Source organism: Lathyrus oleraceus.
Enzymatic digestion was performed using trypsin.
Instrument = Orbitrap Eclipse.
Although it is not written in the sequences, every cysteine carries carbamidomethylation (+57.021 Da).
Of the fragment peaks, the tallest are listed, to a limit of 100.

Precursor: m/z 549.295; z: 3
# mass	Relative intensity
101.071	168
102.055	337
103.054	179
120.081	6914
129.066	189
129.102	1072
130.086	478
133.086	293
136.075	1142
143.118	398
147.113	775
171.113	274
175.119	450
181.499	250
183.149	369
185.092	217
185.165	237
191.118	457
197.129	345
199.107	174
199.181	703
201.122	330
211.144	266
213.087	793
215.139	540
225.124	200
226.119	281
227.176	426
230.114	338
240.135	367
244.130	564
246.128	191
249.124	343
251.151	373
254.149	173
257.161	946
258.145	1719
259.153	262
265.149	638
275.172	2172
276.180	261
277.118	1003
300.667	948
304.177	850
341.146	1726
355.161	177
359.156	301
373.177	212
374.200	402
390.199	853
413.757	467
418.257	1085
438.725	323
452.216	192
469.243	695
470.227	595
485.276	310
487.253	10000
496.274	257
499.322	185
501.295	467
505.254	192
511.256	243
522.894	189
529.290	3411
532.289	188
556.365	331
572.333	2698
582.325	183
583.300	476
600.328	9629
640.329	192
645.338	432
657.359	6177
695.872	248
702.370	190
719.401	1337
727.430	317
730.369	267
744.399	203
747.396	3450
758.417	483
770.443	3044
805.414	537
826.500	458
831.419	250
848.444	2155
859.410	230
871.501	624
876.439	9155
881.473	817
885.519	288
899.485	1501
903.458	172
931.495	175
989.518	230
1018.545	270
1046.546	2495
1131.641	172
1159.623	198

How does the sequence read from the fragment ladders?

Precursor neutral mass is 1644.863 Da (m/z 549.295, charge state 3+).

y ions: C-terminus first, starting mass water plus a proton (19.018):
y1 147.113: +128.095 = K
y2 275.172: +128.059 = Q
y3 390.199: +115.027 = D
y4 487.253: +97.054 = P
y6 657.359: +170.106 = a gap, perhaps A + V, or G + L/I
y7 770.443: +113.084 = L/I
y8 899.485: +129.042 = E
Last y -> MH+ (whole peptide): 746.39 = a stretch that the mass alone does not identify

b ladder, read from the N-terminal end, beginning with a proton (1.007):
b2 304.177: +303.170 = a gap, perhaps F + R
b4 529.290: +225.113 = a gap, perhaps P + Q
b5 600.328: +71.038 = A
b6 747.396: +147.068 = F
b7 876.439: +129.043 = E
b8 989.518: +113.079 = L/I
b9 1046.546: +57.028 = G
b10 1159.623: +113.077 = L/I

Combined: <gap 303.170><gap 225.113>AFELGLPDQK. These steps give only the mass of each gap. Mass does not tell L from I, so L stands for either.

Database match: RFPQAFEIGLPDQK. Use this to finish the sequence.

RF accounts for the 303.170 gap (calc. 303.170).
PQ accounts for the 225.113 gap (calc. 225.111).
Calculated mass 1644.862 Da; observed 1644.863 Da.

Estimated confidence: near certain
Ion assignments: 487.253: y4, 600.328: b5, 876.439: b7, 120.081: imm. F, 657.359: y6, 747.396: b6, 529.290: b4, 770.443: y7, 572.333: a5, 1046.546: b9, 275.172: y2, 848.444: a7, 341.146: PDQ internal, 258.145: y2-NH3, 899.485: y8, 719.401: a6, 129.102: y1-H2O, 277.118: FE internal, 300.667: b5^2+, 257.161: y2-H2O, 390.199: y3, 304.177: b2, 881.473: y8-H2O, 213.087: PD internal, 147.113: y1, 469.243: y4-H2O, 265.149: b4^2+, 470.227: y4-NH3, 244.130: y4^2+, 130.086: y1-NH3, 583.300: b5-NH3, 501.295: a4, 374.200: b6^2+, 143.118: IG-CO internal, 183.149: LP-CO internal, 249.124: FE-CO internal, 102.055: imm. E, 438.725: b7^2+, 226.119: PQ internal, 171.113: IG internal, 1018.545: a9, 730.369: b6-NH3, 211.144: LP internal, 276.180: a2, 989.518: b8, 859.410: b7-NH3, 185.092: PD-CO internal, 373.177: y3-NH3, 1159.623: b10, 640.329: y6-NH3, 1131.641: a10, 101.071: imm. Q